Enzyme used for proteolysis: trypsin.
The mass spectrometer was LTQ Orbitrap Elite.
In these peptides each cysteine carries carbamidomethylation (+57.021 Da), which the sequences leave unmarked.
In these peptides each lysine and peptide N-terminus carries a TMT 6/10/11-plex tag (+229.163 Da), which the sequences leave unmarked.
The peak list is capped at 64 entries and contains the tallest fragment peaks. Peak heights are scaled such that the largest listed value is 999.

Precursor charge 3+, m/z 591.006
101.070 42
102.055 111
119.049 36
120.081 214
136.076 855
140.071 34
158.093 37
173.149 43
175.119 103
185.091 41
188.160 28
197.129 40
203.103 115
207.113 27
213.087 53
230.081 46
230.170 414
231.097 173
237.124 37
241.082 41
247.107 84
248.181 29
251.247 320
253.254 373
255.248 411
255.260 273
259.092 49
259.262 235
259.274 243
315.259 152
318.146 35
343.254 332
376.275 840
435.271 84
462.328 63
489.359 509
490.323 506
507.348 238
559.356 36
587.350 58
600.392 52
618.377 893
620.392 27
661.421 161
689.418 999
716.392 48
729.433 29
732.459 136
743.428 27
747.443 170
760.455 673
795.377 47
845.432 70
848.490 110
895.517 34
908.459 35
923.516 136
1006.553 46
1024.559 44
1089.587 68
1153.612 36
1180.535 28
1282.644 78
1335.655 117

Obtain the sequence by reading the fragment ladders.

The neutral mass calculated from the precursor m/z 591.006 and charge 3+ is 1769.996 Da.

y series, reading in from the C-terminus, initial value water plus a proton (19.018):
y1 376.275: +357.257 = K(+229.16)
y2 489.359: +113.084 = L/I
y4 747.443: +258.084 = tentatively E + E
y5 848.490: +101.047 = T
From the last y ion to the whole peptide (MH+): 922.51 = a gap of unknown composition

b fragments, read from the N-terminus, starting with one proton (1.007):
b1 343.254: +342.247 = L/I with the terminal +229.16
b2 490.323: +147.069 = F
b3 618.377: +128.054 = Q
b4 689.418: +71.041 = A
b5 760.455: +71.037 = A
b6 923.516: +163.061 = Y
b7 1024.559: +101.043 = T
b8 1153.612: +129.053 = E
b9 1282.644: +129.032 = E
Mass difference, last b ion to MH+ minus H2O: 470.35 = a mass that would fit K(+229.16) + L/I

Assigned peptide LFQAAYTEEIK, theoretical mass 1769.997 Da. Note that the steps do not separate L from I.

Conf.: almost certain
Fragment ions: imm Q at 101.070, imm E at 102.055, imm F at 120.081, imm Y at 136.076, int(TE-CO) at 203.103, int(TE-H2O) at 213.087, cleaved tag at 230.170, int(TE) at 231.097, int(EE-H2O) at 241.082, int(EE) at 259.092, a1 at 315.259, b1 at 343.254, y1 at 376.275, a2 at 462.328, y2 at 489.359, b2 at 490.323, y3-H2O at 600.392, b3 at 618.377, a4 at 661.421, b4 at 689.418, y4-H2O at 729.433, a5 at 732.459, b5-NH3 at 743.428, y4 at 747.443, b5 at 760.455, y5 at 848.490, a6 at 895.517, b6 at 923.516, b7-H2O at 1006.553, b7 at 1024.559, b8 at 1153.612, b9 at 1282.644
Another precursor seems to contribute: ARFEELNMDLFR, 3+, precursor 590.64. Ions: y1 at 175.119, y3 at 435.271, y6 at 795.377, y7 at 908.459, b7 at 1089.587, b9 at 1335.655